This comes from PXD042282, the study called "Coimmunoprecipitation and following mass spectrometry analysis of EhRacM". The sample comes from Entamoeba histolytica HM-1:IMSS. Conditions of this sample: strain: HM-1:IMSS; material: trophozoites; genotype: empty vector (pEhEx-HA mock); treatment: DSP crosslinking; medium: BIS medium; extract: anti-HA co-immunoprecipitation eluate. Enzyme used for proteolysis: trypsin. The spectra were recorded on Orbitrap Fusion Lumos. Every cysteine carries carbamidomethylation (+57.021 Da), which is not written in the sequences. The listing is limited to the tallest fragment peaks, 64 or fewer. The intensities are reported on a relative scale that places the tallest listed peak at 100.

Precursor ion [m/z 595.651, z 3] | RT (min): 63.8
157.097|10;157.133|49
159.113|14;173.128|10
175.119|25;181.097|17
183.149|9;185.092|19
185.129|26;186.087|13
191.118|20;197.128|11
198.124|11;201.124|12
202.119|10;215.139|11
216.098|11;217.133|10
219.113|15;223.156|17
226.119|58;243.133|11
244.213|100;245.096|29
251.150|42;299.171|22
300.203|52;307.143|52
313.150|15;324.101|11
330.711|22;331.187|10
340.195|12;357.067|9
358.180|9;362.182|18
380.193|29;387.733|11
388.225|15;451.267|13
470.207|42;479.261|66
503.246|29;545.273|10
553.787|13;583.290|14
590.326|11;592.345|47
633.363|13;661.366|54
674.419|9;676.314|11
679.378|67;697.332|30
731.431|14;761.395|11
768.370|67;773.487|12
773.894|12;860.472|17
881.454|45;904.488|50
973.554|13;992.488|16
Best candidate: HLEVISPQIANIYCK
Estimated confidence: 99%
Theoretical neutral mass: 1783.9291 Da | Matched intensity: 65% | Bonds covered: 11 of 14 | Protein match: Adaptor protein (AP) family protein (EHI_013040, B1N2V8) | Residues: 262-276 | Precursor neutral mass: 1783.931 Da
Explained peaks:
157.097|10 (int. SP-CO);157.133|49 (int. IA-CO)
159.113|14 (none);173.128|10 (int. IS-CO)
175.119|25 (none);181.097|17 (none)
183.149|9 (none);185.092|19 (int. SP)
185.129|26 (int. IA);186.087|13 (int. AN)
191.118|20 (none);197.128|11 (none)
198.124|11 (int. PQ-CO);201.124|12 (int. IS)
202.119|10 (none);215.139|11 (int. LE-CO)
216.098|11 (none);217.133|10 (none)
219.113|15 (none);223.156|17 (a2)
226.119|58 (int. PQ);243.133|11 (int. LE)
244.213|100 (none);245.096|29 (none)
251.150|42 (b2);299.171|22 (int. IAN)
300.203|52 (none);307.143|52 (y2)
313.150|15 (int. SPQ);324.101|11 (int. YC)
330.711|22 (none);331.187|10 (b6-H2O²⁺)
340.195|12 (b6²⁺);357.067|9 (none)
358.180|9 (none);362.182|18 (b3-H2O)
380.193|29 (b3);387.733|11 (none)
388.225|15 (none);451.267|13 (a4)
470.207|42 (y3);479.261|66 (b4)
503.246|29 (none);545.273|10 (y9-NH3²⁺)
553.787|13 (y9²⁺);583.290|14 (y4)
590.326|11 (none);592.345|47 (b5)
633.363|13 (none);661.366|54 (b6-H2O)
674.419|9 (none);676.314|11 (none)
679.378|67 (b6);697.332|30 (y5)
731.431|14 (none);761.395|11 (none)
768.370|67 (y6);773.487|12 (none)
773.894|12 (none);860.472|17 (none)
881.454|45 (y7);904.488|50 (b8)
973.554|13 (none);992.488|16 (y8-NH3)